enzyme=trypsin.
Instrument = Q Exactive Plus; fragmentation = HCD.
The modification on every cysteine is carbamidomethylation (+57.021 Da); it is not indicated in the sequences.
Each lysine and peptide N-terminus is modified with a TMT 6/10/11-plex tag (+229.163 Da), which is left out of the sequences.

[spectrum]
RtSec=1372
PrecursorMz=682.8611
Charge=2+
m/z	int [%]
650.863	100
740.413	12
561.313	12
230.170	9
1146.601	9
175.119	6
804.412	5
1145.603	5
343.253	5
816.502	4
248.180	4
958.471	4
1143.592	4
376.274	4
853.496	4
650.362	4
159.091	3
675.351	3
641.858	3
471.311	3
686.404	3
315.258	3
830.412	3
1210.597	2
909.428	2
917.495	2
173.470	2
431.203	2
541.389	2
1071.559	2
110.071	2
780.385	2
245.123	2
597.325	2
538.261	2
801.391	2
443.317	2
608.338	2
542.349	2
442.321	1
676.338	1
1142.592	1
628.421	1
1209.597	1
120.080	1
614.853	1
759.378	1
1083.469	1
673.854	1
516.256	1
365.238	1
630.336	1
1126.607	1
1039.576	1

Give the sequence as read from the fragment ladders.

Precursor (2+) at m/z 682.8611: neutral mass 1363.708 Da.

y ions, from the C-terminus, starting at water plus a proton (19.018):
y1 175.119: +156.101 = R
y ion 561.313: +386.194 = a gap, not read here
y ion 676.338: +115.025 = D
Spacing between the final y ion and MH+: 688.38 = a gap, not read here

Reading from the N-terminal end, the b series starts at a proton (1.007):
b1 343.253: +342.246 = L/I with the terminal +229.16
b2 471.311: +128.058 = Q
b3 542.349: +71.038 = A
b5 804.412: +262.063 = a mass that would fit D + M(+15.99), or M + M
b6 917.495: +113.083 = L/I
Going from the last b ion to the whole peptide (MH+ minus water): 429.21 = a gap, not read here

b 542.349 plus y 676.338 differs from the neutral mass plus two protons by 147.04 = M(+15.99)
b 917.495 plus y 175.119 differs from the neutral mass plus two protons by 273.11 = a mass that would fit C(+57.02) + L/I, or S + W

Together the steps give LQAM(+15.99)DL(273.11 Da)R, with each open stretch written as its mass. L is written for L/I.

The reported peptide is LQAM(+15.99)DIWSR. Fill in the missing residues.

WS accounts for the 273.11 gap (calc. 273.111).
The peptide's calculated mass is 1363.712 Da.

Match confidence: 99%
Peak assignments: W immonium (159.091); y1+ (175.119); tag ion (230.170); y2-NH3+ (245.123); a1+ (315.258); b1+ (343.253); y3-NH3+ (431.203); a2+ (443.317); b2+ (471.311); b3+ (542.349); y4+ (561.313); precursor-CH4SO++ (650.863); precursor-H2O++ (673.854); y5+ (676.338); b5-CH4SO+ (740.413); y6-CH4SO+ (759.378); b5+ (804.412); y7-CH4SO+ (830.412); b6-CH4SO+ (853.496); b6+ (917.495); y8-CH4SO+ (958.471); b7-CH4SO+ (1039.576); b8-CH4SO+ (1126.607)